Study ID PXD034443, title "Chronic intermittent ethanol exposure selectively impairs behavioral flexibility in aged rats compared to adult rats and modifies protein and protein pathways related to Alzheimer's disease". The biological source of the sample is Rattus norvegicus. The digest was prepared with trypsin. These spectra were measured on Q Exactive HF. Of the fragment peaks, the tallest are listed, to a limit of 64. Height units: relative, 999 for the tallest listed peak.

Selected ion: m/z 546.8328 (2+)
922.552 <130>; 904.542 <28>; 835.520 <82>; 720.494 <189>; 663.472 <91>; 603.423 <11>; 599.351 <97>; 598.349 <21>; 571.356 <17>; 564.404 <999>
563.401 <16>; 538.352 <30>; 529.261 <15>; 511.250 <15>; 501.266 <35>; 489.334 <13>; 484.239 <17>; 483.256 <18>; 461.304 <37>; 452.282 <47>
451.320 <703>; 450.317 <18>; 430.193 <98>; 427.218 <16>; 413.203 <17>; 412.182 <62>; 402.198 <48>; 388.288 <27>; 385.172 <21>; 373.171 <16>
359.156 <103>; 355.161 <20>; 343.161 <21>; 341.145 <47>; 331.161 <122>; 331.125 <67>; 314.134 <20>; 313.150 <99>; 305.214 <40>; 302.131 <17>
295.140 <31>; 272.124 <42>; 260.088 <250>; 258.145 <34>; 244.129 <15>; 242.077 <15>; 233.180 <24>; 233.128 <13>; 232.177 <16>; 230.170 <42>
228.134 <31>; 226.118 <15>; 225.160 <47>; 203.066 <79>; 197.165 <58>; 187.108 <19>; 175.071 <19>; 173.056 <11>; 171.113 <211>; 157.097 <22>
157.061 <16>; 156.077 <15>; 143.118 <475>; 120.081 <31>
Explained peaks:
ion	m/z
intact tag	305.21
b3	343.16
a4	402.20
b4-H2O	412.18
b4	430.19
y1	451.32
a5	501.27
b5-H2O	511.25
b5	529.26
y2	564.40
y3	663.47
Call: NEVSVIK[TMTpro]
Assignment confidence: 85%
Molecular formula: C42[13C]7H86N10[15N]2O15
Bonds covered: 4 of 6
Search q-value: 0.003
Protein's organism: Rattus norvegicus
Measured neutral mass: 1091.651 Da
Order taken from the database: N1-V3